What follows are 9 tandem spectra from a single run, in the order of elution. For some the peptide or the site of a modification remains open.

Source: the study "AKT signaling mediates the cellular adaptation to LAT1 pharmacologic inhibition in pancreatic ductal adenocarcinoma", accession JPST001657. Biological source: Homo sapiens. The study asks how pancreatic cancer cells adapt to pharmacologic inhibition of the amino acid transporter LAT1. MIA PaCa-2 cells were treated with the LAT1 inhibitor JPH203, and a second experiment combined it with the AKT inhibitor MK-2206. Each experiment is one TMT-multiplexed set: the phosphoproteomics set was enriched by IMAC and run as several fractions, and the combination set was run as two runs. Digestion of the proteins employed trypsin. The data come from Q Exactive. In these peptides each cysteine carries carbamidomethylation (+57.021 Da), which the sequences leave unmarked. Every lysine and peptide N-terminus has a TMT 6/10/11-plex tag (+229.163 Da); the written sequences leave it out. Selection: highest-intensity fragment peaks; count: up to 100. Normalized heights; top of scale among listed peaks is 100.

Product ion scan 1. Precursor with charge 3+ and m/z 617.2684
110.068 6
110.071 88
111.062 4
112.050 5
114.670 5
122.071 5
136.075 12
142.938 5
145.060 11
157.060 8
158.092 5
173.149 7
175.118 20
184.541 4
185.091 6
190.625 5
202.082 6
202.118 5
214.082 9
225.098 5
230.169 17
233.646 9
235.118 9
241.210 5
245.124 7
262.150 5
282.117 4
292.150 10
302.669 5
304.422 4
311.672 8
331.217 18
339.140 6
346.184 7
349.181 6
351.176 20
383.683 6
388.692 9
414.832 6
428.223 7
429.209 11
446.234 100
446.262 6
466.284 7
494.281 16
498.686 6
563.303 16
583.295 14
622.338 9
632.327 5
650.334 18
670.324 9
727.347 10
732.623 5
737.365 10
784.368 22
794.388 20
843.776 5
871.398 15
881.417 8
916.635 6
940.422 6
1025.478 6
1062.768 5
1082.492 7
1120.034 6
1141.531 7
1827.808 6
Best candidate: TYS[Phospho]SSGSSGGSHPSSR
Confidence: 0.50
Next best: TYSSSGS[Phospho]SGGSHPSSR - 0.25; TYSS[Phospho]SGSSGGSHPSSR - 0.15; TYSSS[Phospho]GSSGGSHPSSR - 0.10
Annotation, assuming the first: 110.071 = Imm-H, 136.075 = Imm-Y, 145.060 = int. SG, 158.092 = y(1)-NH3, 175.118 = y(1), 185.091 = int. PS, 202.082 = int. SGG, 225.098 = int. SH, 230.169 = whole tag, 235.118 = int. HP, 245.124 = y(2)-NH3, 262.150 = y(2), 282.117 = int. GSH, 292.150 = y(5)++, 331.217 = b(1), 339.140 = int. GGSH, 349.181 = y(3), 383.683 = y(8)-H2O++, 428.223 = y(4)-H2O, 429.209 = y(4)-NH3, 446.234 = y(4), 466.284 = a(2), 494.281 = b(2), 563.303 = b(3)-H3PO4, 583.295 = y(5), 650.334 = b(4)-H3PO4, 670.324 = y(6), 727.347 = y(7), 737.365 = b(5)-H3PO4, 784.368 = y(8), 794.388 = b(6)-H3PO4, 871.398 = y(9), 881.417 = b(7)-H3PO4, 940.422 = y(10)-H2O, 1025.478 = b(9)-H3PO4, 1082.492 = b(10)-H3PO4

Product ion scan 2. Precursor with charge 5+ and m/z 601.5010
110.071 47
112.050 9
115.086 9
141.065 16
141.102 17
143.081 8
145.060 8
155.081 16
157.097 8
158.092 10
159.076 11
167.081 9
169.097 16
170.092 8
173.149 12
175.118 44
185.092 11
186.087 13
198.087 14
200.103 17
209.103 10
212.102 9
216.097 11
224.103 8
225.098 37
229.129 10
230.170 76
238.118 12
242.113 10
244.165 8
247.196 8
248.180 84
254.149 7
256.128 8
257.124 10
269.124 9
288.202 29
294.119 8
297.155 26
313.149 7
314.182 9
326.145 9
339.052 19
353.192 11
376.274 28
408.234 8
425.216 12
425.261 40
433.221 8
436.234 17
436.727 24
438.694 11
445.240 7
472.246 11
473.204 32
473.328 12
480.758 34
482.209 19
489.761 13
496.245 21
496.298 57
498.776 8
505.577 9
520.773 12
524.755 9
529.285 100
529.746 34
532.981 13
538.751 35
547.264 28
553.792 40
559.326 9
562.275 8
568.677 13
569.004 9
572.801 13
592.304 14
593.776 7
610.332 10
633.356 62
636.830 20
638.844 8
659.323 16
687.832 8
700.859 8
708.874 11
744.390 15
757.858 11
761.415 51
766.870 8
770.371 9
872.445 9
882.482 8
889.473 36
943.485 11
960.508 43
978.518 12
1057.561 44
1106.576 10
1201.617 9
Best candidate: S[Phospho]HSSPASLQLGTGAGAAGSPAQQHAHLR
Confidence: 0.55
Next best: SHSS[Phospho]PASLQLGTGAGAAGSPAQQHAHLR - 0.25; SHS[Phospho]SPASLQLGTGAGAAGSPAQQHAHLR - 0.15
Annotation, assuming the first: 110.071 = Imm-H, 115.086 = int. AA-CO, 141.065 = int. AS-H2O, 141.102 = int. PA-CO, 143.081 = int. AA, 145.060 = int. GS, 157.097 = int. SP-CO, 158.092 = y(1)-NH3, 159.076 = int. AS, 167.081 = int. SP-H2O, 169.097 = int. PA, 175.118 = y(1), 185.092 = int. SP, 186.087 = int. GAG, 198.087 = int. GTG-H2O, 200.103 = int. AQ, 209.103 = int. HA, 216.097 = int. GTG, 224.103 = int. GSP-H2O, 225.098 = int. HS, 229.129 = int. QQ-CO, 230.170 = whole tag, 238.118 = int. SPA-H2O, 242.113 = int. GSP, 256.128 = int. SPA, 257.124 = int. QQ, 288.202 = y(2), 297.155 = int. PAQ, 313.149 = int. AGSP, 353.192 = y(9)+++, 408.234 = y(3)-NH3, 425.216 = int. PAQQ, 425.261 = y(3), 433.221 = b(7)-H3PO4++, 436.727 = y(7)-NH3++, 438.694 = b(6)++, 445.240 = y(7)++, 472.246 = y(8)-NH3++, 473.204 = b(7)-H2O++, 480.758 = y(8)++, 482.209 = b(7)++, 489.761 = b(8)-H3PO4++, 496.298 = y(4), 520.773 = y(9)-NH3++, 529.285 = y(9)++, 529.746 = b(8)-H2O++, 538.751 = b(8)++, 553.792 = b(9)-H3PO4++, 562.275 = int. PAQQH, 572.801 = y(10)++, 592.304 = y(11)-H2O++, 593.776 = b(9)-H2O++, 610.332 = b(10)-H3PO4++, 633.356 = y(5), 636.830 = y(12)++, 638.844 = b(11)-H3PO4++, 659.323 = b(10)++, 687.832 = b(11)++, 700.859 = y(14)++, 744.390 = y(6)-NH3, 757.858 = b(13)-H2O++, 761.415 = y(6), 766.870 = b(13)++, 872.445 = y(7)-NH3, 889.473 = y(7), 943.485 = y(8)-NH3, 960.508 = y(8), 978.518 = b(8)-H3PO4, 1057.561 = y(9), 1106.576 = b(9)-H3PO4, 1201.617 = y(11)

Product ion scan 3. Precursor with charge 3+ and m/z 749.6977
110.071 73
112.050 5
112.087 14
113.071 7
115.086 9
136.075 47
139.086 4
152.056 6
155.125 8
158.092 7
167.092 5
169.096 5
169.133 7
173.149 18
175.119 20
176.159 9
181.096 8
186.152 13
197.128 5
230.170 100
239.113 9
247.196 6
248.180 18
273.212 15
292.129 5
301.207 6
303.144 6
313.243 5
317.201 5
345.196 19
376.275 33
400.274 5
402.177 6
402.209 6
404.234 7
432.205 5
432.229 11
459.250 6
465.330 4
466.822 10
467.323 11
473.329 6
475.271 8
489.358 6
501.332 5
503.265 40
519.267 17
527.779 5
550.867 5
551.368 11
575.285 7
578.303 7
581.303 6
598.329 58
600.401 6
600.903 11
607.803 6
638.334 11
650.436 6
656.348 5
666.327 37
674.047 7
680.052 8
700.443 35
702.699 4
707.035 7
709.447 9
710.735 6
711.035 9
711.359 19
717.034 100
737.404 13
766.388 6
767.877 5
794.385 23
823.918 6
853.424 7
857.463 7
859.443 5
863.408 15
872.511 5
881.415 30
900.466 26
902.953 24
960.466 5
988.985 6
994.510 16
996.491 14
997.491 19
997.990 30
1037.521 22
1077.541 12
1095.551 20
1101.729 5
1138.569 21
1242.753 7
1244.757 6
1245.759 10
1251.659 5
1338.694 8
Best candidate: DSAYQSITHYRPVS[Phospho]ASR
Confidence: 0.85
Next best: DSAYQSITHYRPVSAS[Phospho]R - 0.10
Annotation, assuming the first: 110.071 = Imm-H, 112.087 = Imm-R-NH3, 136.075 = Imm-Y, 158.092 = y(1)-NH3, 169.133 = int. PV-CO, 175.119 = y(1), 197.128 = int. PV, 230.170 = whole tag, 239.113 = int. TH, 292.129 = int. YQ, 317.201 = a(1), 345.196 = b(1), 402.177 = int. THY, 402.209 = y(4)-H3PO4, 404.234 = a(2), 432.229 = b(2), 459.250 = y(8)-H3PO4++, 475.271 = a(3), 503.265 = b(3), 527.779 = y(9)-H3PO4++, 578.303 = y(10)-H3PO4++, 598.329 = y(6)-H3PO4, 607.803 = b(9)-H2O++, 638.334 = a(4), 666.327 = b(4), 717.034 = parent-H3PO4+++, 766.388 = a(5), 767.877 = b(11)-NH3++, 794.385 = b(5), 823.918 = y(14)-H3PO4++, 853.424 = a(6), 859.443 = y(15)-H3PO4++, 863.408 = b(6)-H2O, 881.415 = b(6), 902.953 = y(16)-H3PO4++, 994.510 = b(7), 1077.541 = b(8)-H2O, 1095.551 = b(8)

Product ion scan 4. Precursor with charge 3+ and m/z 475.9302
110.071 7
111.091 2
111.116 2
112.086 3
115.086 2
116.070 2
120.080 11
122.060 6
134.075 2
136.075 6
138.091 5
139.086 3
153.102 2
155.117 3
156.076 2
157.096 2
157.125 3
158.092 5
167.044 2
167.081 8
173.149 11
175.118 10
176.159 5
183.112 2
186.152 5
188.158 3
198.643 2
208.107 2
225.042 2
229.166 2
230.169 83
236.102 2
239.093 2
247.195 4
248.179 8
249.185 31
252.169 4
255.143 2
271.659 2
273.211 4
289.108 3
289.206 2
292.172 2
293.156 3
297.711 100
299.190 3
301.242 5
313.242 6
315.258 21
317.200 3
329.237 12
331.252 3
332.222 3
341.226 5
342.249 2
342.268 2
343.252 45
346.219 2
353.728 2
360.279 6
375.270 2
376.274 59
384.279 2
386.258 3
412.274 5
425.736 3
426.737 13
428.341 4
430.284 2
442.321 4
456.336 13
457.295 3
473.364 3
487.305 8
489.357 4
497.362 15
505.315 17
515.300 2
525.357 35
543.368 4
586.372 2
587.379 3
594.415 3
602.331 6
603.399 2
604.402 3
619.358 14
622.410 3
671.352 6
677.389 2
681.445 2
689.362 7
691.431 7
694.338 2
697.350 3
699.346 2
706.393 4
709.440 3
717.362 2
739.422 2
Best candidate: LLS[Phospho]PSNEK
Confidence: 0.99
Next best: none close
Annotation: 230.169 = whole tag, 315.258 = a(1), 343.252 = b(1), 376.274 = y(1), 428.341 = a(2), 456.336 = b(2), 487.305 = y(2)-H2O, 505.315 = y(2), 525.357 = b(3)-H3PO4, 602.331 = y(3)-NH3, 619.358 = y(3), 622.410 = b(4)-H3PO4, 689.362 = y(4)-NH3, 706.393 = y(4), 709.440 = b(5)-H3PO4

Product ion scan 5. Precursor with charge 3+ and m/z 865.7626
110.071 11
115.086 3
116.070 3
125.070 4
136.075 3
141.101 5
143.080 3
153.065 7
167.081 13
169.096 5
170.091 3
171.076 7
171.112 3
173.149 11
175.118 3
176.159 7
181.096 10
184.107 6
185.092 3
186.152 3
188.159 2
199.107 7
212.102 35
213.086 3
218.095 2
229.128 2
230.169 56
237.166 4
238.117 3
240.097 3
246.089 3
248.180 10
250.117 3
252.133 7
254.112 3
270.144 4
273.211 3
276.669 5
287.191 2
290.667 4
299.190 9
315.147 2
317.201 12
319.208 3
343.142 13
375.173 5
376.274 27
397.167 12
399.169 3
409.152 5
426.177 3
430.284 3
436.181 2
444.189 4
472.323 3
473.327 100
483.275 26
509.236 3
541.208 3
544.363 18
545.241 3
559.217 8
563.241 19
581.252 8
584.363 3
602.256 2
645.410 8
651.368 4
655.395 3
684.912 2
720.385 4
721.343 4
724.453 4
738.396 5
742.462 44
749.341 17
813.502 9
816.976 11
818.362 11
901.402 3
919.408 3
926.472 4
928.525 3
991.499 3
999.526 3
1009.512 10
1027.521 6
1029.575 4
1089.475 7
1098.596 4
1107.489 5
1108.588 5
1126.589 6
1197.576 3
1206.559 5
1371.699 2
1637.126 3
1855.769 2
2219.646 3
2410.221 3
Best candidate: S[Phospho]PSPASTSTVPNMTDAPTAPK
Confidence: 0.90
Next best: SPS[Phospho]PASTSTVPNMTDAPTAPK - 0.05
Annotation, assuming the first: 141.101 = int. PA-CO, 167.081 = int. PS-H2O, 169.096 = int. PA, 171.112 = int. PT-CO, 181.096 = int. PT-H2O, 184.107 = int. PN-CO, 185.092 = int. PS, 199.107 = int. PT, 212.102 = int. PN, 218.095 = int. NM-CO, 230.169 = whole tag, 237.166 = y(2)++, 246.089 = int. NM, 252.133 = int. APT-H2O, 270.144 = int. APT, 343.142 = int. PNM, 376.274 = y(1), 397.167 = b(1), 444.189 = int. PNMT, 473.327 = y(2), 483.275 = b(3)-H3PO4, 544.363 = y(3), 559.217 = int. PNMTD, 563.241 = b(3)-H2O, 581.252 = b(3), 645.410 = y(4), 651.368 = b(5)-H3PO4, 721.343 = a(5), 724.453 = y(5)-H2O, 738.396 = b(6)-H3PO4, 742.462 = y(5), 749.341 = b(5), 813.502 = y(6), 818.362 = b(6)-H2O, 919.408 = b(7)-H2O, 926.472 = b(8)-H3PO4, 928.525 = y(7), 1027.521 = b(9)-H3PO4, 1029.575 = y(8), 1107.489 = b(9)-H2O, 1126.589 = b(10)-H3PO4, 1206.559 = b(10)-H2O, 1371.699 = y(11)

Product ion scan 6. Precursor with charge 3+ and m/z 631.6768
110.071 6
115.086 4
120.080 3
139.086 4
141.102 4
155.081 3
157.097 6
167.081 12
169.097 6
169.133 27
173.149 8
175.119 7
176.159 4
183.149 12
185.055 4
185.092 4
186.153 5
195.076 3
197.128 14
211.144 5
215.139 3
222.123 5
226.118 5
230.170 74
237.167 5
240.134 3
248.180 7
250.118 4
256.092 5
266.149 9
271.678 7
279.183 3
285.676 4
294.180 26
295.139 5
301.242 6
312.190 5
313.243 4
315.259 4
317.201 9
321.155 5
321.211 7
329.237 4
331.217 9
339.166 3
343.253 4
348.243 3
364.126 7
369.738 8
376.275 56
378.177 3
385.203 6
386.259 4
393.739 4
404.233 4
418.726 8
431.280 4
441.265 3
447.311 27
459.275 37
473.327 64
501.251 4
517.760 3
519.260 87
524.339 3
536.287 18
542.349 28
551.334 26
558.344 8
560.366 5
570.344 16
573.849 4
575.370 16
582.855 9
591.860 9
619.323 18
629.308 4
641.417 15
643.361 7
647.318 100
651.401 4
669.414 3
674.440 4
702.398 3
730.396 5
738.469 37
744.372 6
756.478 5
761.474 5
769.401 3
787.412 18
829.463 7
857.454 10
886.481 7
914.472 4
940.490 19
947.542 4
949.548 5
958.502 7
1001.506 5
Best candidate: SSDQPLTVPVS[Phospho]PK
Confidence: 0.99
Next best: none close
Annotation: 169.133 = int. VP-CO, 183.149 = int. PL-CO, 197.128 = int. VP, 211.144 = int. PL, 215.139 = int. LT, 226.118 = int. QP, 230.170 = whole tag, 237.167 = y(2)++, 271.678 = y(3)-H3PO4++, 294.180 = int. PLT-H2O, 312.190 = int. PLT, 317.201 = b(1), 321.211 = y(4)-H3PO4++, 364.126 = int. PVS[Phospho], 369.738 = y(5)-H3PO4++, 376.275 = y(1), 404.233 = b(2), 418.726 = y(5)++, 473.327 = y(2), 501.251 = b(3)-H2O, 519.260 = b(3), 542.349 = y(3)-H3PO4, 619.323 = a(4), 629.308 = b(4)-H2O, 641.417 = y(4)-H3PO4, 647.318 = b(4), 738.469 = y(5)-H3PO4, 744.372 = b(5), 829.463 = a(6), 857.454 = b(6), 940.490 = b(7)-H2O, 958.502 = b(7)

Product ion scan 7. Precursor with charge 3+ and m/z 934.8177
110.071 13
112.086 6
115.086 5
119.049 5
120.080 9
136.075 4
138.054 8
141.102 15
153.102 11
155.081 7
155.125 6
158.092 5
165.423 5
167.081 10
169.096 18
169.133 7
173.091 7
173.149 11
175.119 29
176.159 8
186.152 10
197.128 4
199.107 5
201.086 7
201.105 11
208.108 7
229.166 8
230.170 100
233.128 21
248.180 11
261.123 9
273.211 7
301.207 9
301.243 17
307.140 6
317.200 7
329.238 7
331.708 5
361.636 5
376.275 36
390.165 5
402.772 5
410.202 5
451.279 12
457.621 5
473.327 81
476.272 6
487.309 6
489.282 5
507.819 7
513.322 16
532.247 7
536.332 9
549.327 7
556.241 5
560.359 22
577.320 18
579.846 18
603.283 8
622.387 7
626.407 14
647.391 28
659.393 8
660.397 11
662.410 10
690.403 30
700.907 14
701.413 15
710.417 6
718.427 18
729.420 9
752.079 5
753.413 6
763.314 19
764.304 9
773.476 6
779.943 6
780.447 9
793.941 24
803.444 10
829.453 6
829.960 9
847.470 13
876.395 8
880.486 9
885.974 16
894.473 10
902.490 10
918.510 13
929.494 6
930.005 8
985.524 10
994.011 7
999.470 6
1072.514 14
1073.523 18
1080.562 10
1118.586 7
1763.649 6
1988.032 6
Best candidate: SSKAS[Phospho]LGSLEGEAEAEASSPK
Confidence: 0.65
Next best: SS[Phospho]KASLGSLEGEAEAEASSPK - 0.25
Annotation, assuming the first: 230.170 = whole tag, 317.200 = b(1), 376.275 = y(1), 451.279 = b(5)-H3PO4++, 473.327 = y(2), 507.819 = b(6)-H3PO4++, 536.332 = b(7)-H3PO4++, 560.359 = y(3), 579.846 = b(8)-H3PO4++, 647.391 = y(4), 700.907 = b(10)-H3PO4++, 701.413 = b(10)-H3PO4++ isotope, 718.427 = y(5), 729.420 = b(11)-H3PO4++, 793.941 = b(12)-H3PO4++, 829.453 = y(6)-H2O, 847.470 = y(6), 918.510 = y(7), 929.494 = b(15)-H3PO4++, 994.011 = b(16)-H3PO4++, 1118.586 = y(9)

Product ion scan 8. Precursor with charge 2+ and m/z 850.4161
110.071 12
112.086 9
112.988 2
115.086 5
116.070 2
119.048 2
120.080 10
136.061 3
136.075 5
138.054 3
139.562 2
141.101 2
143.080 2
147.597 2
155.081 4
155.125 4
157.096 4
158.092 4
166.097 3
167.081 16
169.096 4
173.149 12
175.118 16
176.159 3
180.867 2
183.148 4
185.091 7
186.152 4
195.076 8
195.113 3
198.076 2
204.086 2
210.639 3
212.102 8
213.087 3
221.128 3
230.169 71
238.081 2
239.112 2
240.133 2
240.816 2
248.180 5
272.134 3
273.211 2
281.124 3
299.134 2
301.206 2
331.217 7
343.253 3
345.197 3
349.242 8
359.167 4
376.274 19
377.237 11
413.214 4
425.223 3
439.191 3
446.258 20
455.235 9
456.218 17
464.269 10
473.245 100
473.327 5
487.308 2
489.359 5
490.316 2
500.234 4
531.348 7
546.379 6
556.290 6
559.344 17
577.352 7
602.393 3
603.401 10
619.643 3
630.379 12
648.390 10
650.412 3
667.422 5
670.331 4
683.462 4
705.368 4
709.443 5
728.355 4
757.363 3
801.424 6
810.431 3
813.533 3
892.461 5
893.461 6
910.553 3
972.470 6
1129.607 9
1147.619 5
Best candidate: FS[Phospho]IAPSSLDPSNR
Confidence: 0.95
Next best: none close
Annotation: 112.086 = Imm-R-NH3, 120.080 = Imm-F, 158.092 = y(1)-NH3, 175.118 = y(1), 230.169 = whole tag, 272.134 = y(2)-NH3, 281.124 = int. PSN-H2O, 299.134 = int. PSN, 349.242 = a(1), 359.167 = y(3)-NH3, 377.237 = b(1), 446.258 = b(2)-H3PO4, 455.235 = y(4)-H2O, 456.218 = y(4)-NH3, 473.245 = y(4), 500.234 = int. PSSLD, 559.344 = b(3)-H3PO4, 630.379 = b(4)-H3PO4, 728.355 = b(4), 801.424 = parent-H3PO4++, 972.470 = y(9), 1129.607 = b(9)-H3PO4

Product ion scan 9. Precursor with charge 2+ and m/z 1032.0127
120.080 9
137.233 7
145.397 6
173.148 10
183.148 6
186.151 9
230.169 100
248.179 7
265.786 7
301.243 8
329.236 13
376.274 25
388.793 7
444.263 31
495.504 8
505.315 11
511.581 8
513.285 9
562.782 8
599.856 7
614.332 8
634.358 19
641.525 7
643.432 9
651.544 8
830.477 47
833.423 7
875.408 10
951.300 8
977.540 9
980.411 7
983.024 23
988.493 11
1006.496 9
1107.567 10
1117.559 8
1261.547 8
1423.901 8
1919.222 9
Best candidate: VDS[Phospho]TTCLFPVEEK
Confidence: 0.75
Next best: VDST[Phospho]TCLFPVEEK - 0.15; VDSTT[Phospho]CLFPVEEK - 0.05
Annotation, assuming the first: 120.080 = Imm-F, 230.169 = whole tag, 301.243 = a(1), 329.236 = b(1), 376.274 = y(1), 444.263 = b(2), 505.315 = y(2), 513.285 = b(3)-H3PO4, 614.332 = b(4)-H3PO4, 634.358 = y(3), 830.477 = y(5), 875.408 = b(6)-H3PO4, 977.540 = y(6), 983.024 = parent-H3PO4++, 988.493 = b(7)-H3PO4